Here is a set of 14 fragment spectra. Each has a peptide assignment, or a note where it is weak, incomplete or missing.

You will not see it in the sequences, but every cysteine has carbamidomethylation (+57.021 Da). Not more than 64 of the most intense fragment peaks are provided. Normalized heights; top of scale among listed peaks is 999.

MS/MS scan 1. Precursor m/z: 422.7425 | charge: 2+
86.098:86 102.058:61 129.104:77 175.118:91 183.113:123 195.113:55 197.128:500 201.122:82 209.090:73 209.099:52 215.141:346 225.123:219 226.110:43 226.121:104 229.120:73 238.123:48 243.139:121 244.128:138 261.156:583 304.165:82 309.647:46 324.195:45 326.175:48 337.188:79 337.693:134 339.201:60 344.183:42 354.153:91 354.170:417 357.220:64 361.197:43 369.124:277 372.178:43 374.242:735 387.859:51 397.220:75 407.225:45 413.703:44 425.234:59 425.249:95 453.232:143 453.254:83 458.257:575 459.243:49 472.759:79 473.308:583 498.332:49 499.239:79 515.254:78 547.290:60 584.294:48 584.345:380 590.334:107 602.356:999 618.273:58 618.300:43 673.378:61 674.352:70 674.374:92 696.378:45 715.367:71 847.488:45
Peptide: EIEVLNK (likely, 70%)
Observed mass: 843.470 Da
Identified fragments: 86.10 (immonium L/I) | 129.10 (y1-H2O) | 201.12 (int. EV-CO) | 215.14 (a2) | 225.12 (b2-H2O) | 229.12 (int. EV) | 244.13 (y2-NH3) | 261.16 (y2) | 344.18 (a3) | 354.17 (b3-H2O) | 357.22 (y3-NH3) | 372.18 (b3) | 374.24 (y3) | 453.23 (b4-H2O) | 473.31 (y4) | 584.35 (y5-H2O) | 602.36 (y5)

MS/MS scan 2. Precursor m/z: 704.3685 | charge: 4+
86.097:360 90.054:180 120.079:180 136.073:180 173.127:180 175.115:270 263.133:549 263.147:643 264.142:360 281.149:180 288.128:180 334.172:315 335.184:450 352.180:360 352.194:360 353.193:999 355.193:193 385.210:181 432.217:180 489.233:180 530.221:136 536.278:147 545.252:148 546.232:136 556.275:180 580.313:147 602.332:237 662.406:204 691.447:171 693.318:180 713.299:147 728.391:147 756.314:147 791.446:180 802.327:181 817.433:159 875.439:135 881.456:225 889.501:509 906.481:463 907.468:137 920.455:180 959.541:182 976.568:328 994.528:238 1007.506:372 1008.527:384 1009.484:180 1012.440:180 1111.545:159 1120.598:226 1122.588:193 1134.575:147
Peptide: unidentified
Observed mass: 2813.445 Da

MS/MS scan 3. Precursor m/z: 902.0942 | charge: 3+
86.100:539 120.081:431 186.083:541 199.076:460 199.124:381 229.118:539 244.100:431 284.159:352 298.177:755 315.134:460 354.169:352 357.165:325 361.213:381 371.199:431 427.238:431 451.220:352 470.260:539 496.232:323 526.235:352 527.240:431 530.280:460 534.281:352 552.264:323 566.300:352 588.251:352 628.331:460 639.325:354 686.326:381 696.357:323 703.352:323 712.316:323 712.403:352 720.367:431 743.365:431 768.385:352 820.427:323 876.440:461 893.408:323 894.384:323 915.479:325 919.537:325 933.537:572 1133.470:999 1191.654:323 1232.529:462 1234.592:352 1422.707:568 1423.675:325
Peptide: none found
Observed mass: 2703.261 Da

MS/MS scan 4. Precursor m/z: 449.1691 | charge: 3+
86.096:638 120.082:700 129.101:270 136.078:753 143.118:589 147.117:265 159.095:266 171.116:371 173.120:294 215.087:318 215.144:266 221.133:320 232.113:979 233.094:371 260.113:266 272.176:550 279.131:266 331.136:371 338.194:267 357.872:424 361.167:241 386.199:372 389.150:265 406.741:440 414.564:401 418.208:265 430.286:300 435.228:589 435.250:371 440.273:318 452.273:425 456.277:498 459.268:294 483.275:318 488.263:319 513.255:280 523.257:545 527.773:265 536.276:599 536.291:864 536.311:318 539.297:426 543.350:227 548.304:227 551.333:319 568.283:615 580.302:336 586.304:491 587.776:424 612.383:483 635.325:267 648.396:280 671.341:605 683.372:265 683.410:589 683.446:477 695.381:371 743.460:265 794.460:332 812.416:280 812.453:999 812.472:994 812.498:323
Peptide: none found
Observed mass: 1344.485 Da

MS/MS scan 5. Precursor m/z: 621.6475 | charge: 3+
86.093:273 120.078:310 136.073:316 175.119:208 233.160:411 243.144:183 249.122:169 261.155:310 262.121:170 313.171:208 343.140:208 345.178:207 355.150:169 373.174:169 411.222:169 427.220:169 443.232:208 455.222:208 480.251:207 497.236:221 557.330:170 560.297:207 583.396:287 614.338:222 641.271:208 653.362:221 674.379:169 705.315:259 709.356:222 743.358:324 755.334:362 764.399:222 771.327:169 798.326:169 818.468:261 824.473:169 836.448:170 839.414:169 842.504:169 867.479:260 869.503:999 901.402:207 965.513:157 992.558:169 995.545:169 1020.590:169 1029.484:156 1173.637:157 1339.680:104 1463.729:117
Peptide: not identified
Observed mass: 1861.921 Da

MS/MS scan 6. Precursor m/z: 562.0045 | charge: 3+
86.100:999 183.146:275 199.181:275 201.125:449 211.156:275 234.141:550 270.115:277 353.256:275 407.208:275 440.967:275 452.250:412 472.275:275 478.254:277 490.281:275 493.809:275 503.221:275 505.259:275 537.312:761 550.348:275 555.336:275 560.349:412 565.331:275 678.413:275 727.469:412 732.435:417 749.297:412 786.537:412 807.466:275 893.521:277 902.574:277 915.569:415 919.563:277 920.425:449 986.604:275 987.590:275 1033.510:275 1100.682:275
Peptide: no reliable match
Observed mass: 1682.992 Da

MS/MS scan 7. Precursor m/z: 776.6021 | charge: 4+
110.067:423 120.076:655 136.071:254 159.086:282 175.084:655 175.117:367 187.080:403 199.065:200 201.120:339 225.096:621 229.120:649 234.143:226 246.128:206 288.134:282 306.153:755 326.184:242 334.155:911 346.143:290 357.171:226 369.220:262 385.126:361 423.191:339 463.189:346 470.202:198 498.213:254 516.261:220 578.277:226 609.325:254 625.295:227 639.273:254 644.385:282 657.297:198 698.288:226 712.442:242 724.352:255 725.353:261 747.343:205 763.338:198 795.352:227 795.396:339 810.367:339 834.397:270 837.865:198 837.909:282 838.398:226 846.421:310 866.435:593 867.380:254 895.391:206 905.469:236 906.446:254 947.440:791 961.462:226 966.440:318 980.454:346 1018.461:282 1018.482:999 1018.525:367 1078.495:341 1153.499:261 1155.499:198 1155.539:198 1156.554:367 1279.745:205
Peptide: unassigned
Observed mass: 3102.379 Da

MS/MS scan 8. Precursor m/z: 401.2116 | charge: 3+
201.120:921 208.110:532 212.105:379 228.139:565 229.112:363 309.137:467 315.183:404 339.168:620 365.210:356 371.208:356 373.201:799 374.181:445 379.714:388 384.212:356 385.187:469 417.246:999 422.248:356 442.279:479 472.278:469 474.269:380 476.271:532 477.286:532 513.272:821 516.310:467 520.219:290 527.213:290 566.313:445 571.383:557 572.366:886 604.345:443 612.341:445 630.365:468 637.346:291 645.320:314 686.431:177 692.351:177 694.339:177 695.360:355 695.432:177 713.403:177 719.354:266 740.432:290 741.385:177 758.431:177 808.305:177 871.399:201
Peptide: no peptide assigned
Observed mass: 1200.613 Da

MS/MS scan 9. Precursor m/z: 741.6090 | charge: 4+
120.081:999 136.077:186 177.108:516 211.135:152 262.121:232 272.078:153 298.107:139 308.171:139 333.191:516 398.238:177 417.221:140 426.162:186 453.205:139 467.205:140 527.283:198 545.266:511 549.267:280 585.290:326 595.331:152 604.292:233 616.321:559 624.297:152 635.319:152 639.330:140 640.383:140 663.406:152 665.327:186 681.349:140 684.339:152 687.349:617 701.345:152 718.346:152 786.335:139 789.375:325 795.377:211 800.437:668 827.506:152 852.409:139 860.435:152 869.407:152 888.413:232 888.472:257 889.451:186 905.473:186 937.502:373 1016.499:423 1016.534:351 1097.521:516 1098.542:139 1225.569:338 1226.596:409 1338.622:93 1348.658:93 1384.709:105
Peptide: unidentified
Observed mass: 2962.407 Da

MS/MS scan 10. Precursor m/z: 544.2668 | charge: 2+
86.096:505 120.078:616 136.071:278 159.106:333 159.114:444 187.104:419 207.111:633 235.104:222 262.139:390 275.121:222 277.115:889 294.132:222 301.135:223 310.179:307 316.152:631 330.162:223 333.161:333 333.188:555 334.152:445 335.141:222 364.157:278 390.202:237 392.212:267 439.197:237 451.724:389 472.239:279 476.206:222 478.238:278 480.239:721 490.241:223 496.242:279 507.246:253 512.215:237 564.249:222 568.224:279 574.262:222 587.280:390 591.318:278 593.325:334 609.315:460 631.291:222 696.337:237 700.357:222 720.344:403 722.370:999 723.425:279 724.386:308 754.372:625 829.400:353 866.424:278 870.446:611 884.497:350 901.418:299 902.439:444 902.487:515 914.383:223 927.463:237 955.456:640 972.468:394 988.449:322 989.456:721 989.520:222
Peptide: not identified
Observed mass: 1086.519 Da

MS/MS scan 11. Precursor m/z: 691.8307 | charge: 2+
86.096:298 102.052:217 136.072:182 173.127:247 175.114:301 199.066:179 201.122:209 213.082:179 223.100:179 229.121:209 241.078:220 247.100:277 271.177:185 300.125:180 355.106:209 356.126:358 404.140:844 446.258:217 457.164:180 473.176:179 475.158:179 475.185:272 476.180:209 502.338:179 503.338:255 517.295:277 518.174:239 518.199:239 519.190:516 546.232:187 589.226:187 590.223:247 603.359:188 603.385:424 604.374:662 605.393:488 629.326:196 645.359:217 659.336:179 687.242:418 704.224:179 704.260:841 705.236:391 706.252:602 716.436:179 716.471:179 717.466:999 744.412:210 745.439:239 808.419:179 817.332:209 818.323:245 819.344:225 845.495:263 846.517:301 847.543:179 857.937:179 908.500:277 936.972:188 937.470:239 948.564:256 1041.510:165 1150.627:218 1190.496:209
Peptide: no confident match
Observed mass: 1381.647 Da

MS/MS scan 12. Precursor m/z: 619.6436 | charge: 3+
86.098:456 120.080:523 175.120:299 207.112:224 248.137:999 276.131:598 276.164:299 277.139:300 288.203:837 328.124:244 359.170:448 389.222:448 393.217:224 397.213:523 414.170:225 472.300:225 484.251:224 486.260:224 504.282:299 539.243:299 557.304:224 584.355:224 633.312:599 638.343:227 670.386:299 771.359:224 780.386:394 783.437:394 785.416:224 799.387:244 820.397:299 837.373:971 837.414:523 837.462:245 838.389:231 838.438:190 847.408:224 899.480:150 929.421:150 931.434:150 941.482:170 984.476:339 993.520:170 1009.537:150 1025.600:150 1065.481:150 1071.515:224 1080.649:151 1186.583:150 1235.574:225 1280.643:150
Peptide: no confident match
Observed mass: 1855.909 Da

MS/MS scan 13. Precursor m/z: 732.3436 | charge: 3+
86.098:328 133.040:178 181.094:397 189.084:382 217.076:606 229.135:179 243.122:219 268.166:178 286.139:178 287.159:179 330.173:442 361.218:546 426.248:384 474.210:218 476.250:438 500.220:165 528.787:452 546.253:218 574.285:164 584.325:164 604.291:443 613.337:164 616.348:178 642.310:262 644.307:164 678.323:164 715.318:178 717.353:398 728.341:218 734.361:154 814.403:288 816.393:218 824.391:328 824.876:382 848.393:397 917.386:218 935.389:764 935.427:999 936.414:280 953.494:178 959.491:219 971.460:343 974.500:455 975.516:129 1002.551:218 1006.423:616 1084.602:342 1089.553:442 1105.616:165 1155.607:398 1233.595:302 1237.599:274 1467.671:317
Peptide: not identified
Observed mass: 2194.009 Da

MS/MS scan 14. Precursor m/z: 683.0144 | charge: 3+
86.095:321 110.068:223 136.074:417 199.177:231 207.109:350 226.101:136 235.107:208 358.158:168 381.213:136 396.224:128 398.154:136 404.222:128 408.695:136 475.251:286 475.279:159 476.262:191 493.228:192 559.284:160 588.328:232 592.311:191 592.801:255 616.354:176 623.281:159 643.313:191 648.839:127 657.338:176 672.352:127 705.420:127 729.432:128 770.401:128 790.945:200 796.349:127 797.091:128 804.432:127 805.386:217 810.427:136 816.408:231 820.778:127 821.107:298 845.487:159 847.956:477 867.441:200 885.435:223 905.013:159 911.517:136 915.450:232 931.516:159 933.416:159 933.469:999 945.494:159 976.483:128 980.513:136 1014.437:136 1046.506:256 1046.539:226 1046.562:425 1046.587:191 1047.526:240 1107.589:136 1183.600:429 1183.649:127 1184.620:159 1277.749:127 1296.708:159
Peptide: unassigned
Observed mass: 2046.021 Da

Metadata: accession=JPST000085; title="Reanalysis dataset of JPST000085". Sampled organism(s): Homo sapiens. Deep single-shot proteome profiling of a human induced pluripotent stem cell line using a two-meter monolithic silica C18 capillary column without prefractionation. There are no experimental groups; runs appear to be repeated analyses of three samples. The protease here was trypsin. Instrument = TripleTOF 5600.